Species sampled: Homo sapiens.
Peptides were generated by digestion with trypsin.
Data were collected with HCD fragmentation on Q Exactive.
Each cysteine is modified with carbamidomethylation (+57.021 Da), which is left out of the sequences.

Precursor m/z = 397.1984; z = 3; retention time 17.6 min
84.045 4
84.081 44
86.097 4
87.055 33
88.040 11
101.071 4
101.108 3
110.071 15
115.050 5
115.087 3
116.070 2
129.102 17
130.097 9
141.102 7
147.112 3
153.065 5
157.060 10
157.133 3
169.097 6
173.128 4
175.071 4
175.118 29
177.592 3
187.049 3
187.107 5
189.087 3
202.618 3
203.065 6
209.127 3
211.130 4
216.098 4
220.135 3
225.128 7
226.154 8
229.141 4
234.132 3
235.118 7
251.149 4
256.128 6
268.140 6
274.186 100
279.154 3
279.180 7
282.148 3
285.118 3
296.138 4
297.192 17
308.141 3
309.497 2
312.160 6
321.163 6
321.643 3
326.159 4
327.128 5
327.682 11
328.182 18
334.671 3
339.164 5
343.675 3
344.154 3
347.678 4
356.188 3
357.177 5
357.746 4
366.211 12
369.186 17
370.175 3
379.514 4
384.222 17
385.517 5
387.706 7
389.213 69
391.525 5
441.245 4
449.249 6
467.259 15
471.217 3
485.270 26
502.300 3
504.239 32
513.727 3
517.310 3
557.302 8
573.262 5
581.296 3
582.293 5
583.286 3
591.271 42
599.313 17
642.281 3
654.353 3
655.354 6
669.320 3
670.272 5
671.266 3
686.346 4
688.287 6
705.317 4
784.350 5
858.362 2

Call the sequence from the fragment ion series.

The precursor is at m/z 397.1984, its charge is 3+, and its neutral mass is 1188.573 Da.

y ions in order from the C-terminus, measured from water plus a proton (19.018):
y1 175.118: +156.100 = R
y2 274.186: +99.068 = V
y3 389.213: +115.027 = D
y4 504.239: +115.026 = D
y5 591.271: +87.032 = S
y6 705.317: +114.046 = N
Last y ion to MH+: 484.26 = residues not identified by this step

Series: b; read from: N-terminus; start: a proton (1.007):
b2 226.154: +225.147 = a gap that fits K + P (order open)
b3 297.192: +71.038 = A
b4 384.222: +87.030 = S
b5 485.270: +101.048 = T
b6 599.313: +114.043 = N
b7 686.346: +87.033 = S

Result: [225.147]ASTNSDDVR, incomplete where a mass is shown.

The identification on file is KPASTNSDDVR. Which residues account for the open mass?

- KP: calculated 225.148, observed 225.147
The whole peptide comes to 1188.573 Da, against 1188.573 measured.

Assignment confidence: 0.99
Interpreted peaks:
* 175.12 = y1
* 274.19 = y2
* 389.21 = y3
* 504.24 = y4
* 591.27 = y5
* 296.14 = y5 2+
* 705.32 = y6
* 226.15 = b2
* 297.19 = b3
* 384.22 = b4
* 485.27 = b5
* 599.31 = b6
* 686.35 = b7
* 343.68 = b7 2+
* 573.26 = y5-H2O
* 688.29 = y6-NH3
* 344.15 = y6-H2O 2+
* 209.13 = b2-NH3
* 279.18 = b3-H2O
* 366.21 = b4-H2O
* 467.26 = b5-H2O
* 234.13 = b5-H2O 2+
* 581.30 = b6-H2O
* 669.32 = b7-NH3
* 334.67 = b7-H2O 2+
* 784.35 = b8-NH3
* 101.11 = a1
* 391.53 = parent-NH3 3+
* 141.10 = int. PA-CO
* 169.10 = int. PA
* 175.07 = int. SD-CO
* 189.09 = int. ST
* 203.07 = int. SD
* 216.10 = int. TN
* 256.13 = int. PAS
* 357.18 = int. PAST
* 471.22 = int. PASTN
* 84.08 = Imm-K-NH3
* 87.06 = Imm-N
* 88.04 = Imm-D